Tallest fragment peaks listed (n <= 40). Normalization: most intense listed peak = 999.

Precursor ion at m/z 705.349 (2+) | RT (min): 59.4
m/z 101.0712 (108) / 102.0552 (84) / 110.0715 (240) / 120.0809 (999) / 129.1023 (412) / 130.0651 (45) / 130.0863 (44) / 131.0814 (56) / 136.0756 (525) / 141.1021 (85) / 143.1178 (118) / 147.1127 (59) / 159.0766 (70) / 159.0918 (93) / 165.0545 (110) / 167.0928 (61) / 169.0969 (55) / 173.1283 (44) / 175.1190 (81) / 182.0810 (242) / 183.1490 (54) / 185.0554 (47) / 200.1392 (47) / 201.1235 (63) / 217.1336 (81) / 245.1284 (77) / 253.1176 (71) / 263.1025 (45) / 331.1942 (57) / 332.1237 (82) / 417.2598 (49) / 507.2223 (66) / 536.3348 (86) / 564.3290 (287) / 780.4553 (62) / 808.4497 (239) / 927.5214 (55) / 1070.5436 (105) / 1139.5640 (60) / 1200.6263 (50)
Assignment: RFLFPFFDSAY (confidence 99%)
Modified residues: none | Chemical formula: C72H92N14O16 | Monoisotopic mass: 1408.6816 Da | Intensity explained: 61% | Bonds covered: 7 of 10 | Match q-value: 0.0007 | Order not fixed by the main ion series: R1-L3, F7-D8
Fragment annotation: imm F 120.08; internal SA-CO 131.08; imm Y 136.08; internal SA 159.08; y1 182.08; internal FP-CO 217.13; internal FP 245.13; y2 253.12; internal FD 263.10; b5++ 331.19; b3 417.26; internal PFFD 507.22; a4 536.33; b4 564.33; a6 780.46; b6 808.45; b8 1070.54; b9-H2O 1139.56

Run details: The sample: material: liver. Proteins were proteolysed with trypsin. Spectra were acquired by HCD fragmentation.